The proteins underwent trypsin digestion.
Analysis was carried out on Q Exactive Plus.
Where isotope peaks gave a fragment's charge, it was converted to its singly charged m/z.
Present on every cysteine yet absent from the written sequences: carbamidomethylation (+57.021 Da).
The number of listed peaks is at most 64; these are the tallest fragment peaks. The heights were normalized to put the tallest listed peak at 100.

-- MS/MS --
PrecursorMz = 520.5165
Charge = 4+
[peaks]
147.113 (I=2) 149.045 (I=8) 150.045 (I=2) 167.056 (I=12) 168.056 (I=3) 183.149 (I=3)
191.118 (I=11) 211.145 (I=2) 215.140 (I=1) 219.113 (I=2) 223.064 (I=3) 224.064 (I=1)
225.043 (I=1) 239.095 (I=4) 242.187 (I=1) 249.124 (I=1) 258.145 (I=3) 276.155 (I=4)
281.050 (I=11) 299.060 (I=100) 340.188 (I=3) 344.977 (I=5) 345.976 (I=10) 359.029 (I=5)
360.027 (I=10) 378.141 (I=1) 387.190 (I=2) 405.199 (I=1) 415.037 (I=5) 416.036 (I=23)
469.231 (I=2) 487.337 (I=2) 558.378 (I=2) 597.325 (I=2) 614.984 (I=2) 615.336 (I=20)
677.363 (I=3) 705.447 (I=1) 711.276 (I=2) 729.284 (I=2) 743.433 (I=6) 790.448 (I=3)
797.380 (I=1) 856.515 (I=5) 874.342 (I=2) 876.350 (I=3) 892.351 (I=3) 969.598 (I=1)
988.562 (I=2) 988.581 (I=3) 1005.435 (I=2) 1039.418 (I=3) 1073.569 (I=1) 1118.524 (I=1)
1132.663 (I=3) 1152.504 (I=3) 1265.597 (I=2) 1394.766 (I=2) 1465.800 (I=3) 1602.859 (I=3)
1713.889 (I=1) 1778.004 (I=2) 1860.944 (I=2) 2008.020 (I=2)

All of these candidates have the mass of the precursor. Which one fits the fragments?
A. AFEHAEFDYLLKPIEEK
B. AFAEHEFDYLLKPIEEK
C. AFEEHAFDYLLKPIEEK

C fits best.

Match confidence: 0.99
Fragment ions: [(147.113, "y1"), (191.118, "a2"), (219.113, "b2"), (258.145, "y2-H2O"), (276.155, "y2"), (340.188, "int. PIE"), (387.190, "y3-H2O"), (405.199, "y3"), (469.231, "int. PIEE"), (597.325, "y5-H2O"), (615.336, "y5"), (743.433, "y6"), (856.515, "y7"), (969.598, "y8"), (1132.663, "y9"), (1394.766, "y11"), (1465.800, "y12"), (1602.859, "y13"), (1713.889, "y14-H2O"), (1860.944, "y15"), (2008.020, "y16")]